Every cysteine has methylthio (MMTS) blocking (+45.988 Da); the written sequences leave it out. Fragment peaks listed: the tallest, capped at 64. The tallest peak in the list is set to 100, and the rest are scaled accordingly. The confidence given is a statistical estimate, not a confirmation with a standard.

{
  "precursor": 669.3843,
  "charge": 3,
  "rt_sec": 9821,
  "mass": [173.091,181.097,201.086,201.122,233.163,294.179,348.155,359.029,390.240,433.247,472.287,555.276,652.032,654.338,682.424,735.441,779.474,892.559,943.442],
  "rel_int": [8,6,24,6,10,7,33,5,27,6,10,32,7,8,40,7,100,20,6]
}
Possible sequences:
1) AEFIPTIQDVLPPISIPR - 0.90
PTMs: none
Elemental formula: C94H152N22O26
Cleavages seen: 6 of 17
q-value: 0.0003
Protein: Mitochondrial Rho GTPase 1 (GEM1, P39722)
Location: 28-45
Species: Saccharomyces cerevisiae
Observed mass: 2005.131 Da
Order not shown by the fragments: A1-E2, I4-V10, P13-I14, S15-R18
Fragment annotation: 779.474 [y7], 682.424 [y6], 348.155 [b3], 555.276 [int. PTIQD], 390.240 [y7^2], 201.086 [b2], 892.559 [y8], 472.287 [y4], 173.091 [a2], 201.122 [int. IS]

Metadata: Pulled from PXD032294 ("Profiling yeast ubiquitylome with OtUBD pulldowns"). Species of origin: Saccharomyces cerevisiae. Sample conditions: material: whole cell lysate, affinity pulldown eluate; medium: YPD; time: mid-exponential phase. Protease: trypsin. Mass spectrometer used: Q Exactive.